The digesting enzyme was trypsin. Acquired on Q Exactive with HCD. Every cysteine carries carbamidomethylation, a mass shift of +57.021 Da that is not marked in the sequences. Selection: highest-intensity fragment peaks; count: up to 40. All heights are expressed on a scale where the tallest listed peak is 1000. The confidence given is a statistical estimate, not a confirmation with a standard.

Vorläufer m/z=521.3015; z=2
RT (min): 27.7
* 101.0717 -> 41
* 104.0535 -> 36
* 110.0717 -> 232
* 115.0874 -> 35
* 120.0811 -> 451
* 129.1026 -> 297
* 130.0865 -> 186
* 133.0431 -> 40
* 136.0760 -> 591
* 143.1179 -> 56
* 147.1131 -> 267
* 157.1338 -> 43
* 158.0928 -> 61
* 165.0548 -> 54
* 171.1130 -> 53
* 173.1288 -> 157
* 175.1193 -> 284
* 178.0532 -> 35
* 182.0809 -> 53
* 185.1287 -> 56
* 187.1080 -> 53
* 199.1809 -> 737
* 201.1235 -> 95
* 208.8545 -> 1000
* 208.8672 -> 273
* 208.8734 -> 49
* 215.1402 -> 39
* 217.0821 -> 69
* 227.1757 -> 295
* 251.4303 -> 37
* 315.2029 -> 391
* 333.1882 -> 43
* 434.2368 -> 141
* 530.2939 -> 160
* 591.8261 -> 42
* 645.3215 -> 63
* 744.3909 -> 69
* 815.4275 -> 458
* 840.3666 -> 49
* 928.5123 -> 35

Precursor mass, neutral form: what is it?
It is 1040.588 Da, since (m/z − 1.00728) × 2 gives that value.

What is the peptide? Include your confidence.
IIAVDTNPAK
Confidence: firm, 99%
Next best: nothing close

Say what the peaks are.
a2 199.1809
y8 815.4275
y3 315.2029
y1-H2O 129.1026
b2 227.1757
y1 147.1131
y1-NH3 130.0865
y5 530.2939
y2-NH3 201.1235
y7 744.3909
y6 645.3215
y9 928.5123

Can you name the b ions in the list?
b2.

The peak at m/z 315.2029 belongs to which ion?
m/z 315.2029 is labelled y3, which refers to the last 3 residues (PAK), charge 1+.